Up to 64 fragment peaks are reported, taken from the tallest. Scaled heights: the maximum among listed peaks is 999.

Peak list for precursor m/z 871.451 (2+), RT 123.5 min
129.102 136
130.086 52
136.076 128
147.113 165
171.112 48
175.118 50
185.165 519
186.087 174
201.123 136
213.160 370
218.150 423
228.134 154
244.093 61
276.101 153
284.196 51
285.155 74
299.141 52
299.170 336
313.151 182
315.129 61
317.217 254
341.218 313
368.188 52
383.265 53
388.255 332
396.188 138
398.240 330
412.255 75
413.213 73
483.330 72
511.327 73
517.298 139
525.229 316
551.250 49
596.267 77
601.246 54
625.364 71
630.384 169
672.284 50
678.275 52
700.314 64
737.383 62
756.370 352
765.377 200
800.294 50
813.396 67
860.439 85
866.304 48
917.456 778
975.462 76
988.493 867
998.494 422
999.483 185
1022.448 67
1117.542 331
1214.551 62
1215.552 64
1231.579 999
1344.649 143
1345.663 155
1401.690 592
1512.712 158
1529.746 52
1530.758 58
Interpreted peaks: y(1) at 147.113, y(2) at 218.150, y(3) at 317.217, y(4) at 388.255, y(5) at 517.298, y(6) at 630.384, y(8) at 860.439, y(9) at 917.456, y(10) at 988.493, y(11) at 1117.542, y(12) at 1231.579, y(13) at 1344.649, y(14) at 1401.690, y(15) at 1529.746, y(15)²⁺ at 765.377, b(2) at 213.160, b(3) at 341.218, b(4) at 398.240, b(5) at 511.327, b(6) at 625.364, y(1)-H2O at 129.102, y(1)-NH3 at 130.086, y(2)-NH3 at 201.123, y(12)-NH3 at 1214.551, y(15)-NH3 at 1512.712, y(15)-H2O²⁺ at 756.370, b(7)-NH3 at 737.383, a(2) at 185.165, a(5) at 483.330, internal-GL at 171.112, internal-QG at 186.087, internal-VQ at 228.134, internal-NE at 244.093, internal-VQG at 285.155, internal-QGL at 299.170, internal-NEA at 315.129, internal-QGLN at 413.213, y(12)-NH3 isotope at 1215.552, y(13) isotope at 1345.663, y(15) isotope at 1530.758
Match: LVQGLNEAGDDLEAVAK
Assignment confidence: 0.99
PTMs: none
Elemental formula: C74H124N20O28
Monoisotopic mass: 1740.8894 Da
Share of listed intensity explained: 79%
Organism: Homo sapiens
Precursor neutral mass: 1740.887 Da
Residues whose order the peaks leave open: L1-V2

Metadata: Biological source: Homo sapiens. Sample conditions: material: peripheral blood mononuclear cell nuclear extract; treatment: none (nuclear proteome); extract: nuclear extract, FASP digest; method: label-free, SAX fractionation; fraction: SAX pH 4. Peptide fragmentation: HCD.